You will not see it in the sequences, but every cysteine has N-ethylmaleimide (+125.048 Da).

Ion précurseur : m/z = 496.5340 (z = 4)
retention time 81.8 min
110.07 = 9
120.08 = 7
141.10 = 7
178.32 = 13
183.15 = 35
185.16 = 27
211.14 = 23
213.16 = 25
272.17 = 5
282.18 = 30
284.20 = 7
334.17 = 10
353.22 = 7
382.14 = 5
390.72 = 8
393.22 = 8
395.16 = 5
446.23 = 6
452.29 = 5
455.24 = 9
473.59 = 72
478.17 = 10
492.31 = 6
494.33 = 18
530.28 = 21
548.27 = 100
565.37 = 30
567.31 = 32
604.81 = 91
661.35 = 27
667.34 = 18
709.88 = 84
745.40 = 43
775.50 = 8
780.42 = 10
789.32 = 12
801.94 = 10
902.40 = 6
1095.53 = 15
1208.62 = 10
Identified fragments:
393.22: y3
530.28: y4
667.34: y5
334.17: y5++
780.42: y6
390.72: y6++
455.24: y7++
1095.53: y9
548.27: y9++
1208.62: y10
604.81: y10++
661.35: y11++
709.88: y12++
473.59: y12+++
745.40: y13++
801.94: y14++
567.31: y15+++
213.16: b2
284.20: b3
494.33: b5
565.37: b6
775.50: b8
446.23: y7-H2O++
185.16: a2
183.15: int. PI-CO
211.14: int. PI
282.18: int. LAP
353.22: int. APIA
110.07: immonium H
120.08: immonium F
Proposed sequence: VLAPIAPLLGEEIHHFAR
Chance of being right: 0.99
PTMs: none
Calculated mass: 1982.1102 Da
Precursor error: -1.6 ppm
Share of listed intensity explained: 91%
Taxon: Rhodotorula toruloides
Order taken from the database: V1-L2, G10-E11, F16-R18

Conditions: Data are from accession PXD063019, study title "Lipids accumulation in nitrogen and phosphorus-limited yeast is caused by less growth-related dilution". Species listed for the study: Yarrowia lipolytica and Rhodotorula toruloides. Sample conditions: strain: IFO0880; material: cells; method: label-free data-dependent acquisition, Orbitrap Fusion Lumos. Protease used: trypsin. Fragmentation mode: HCD.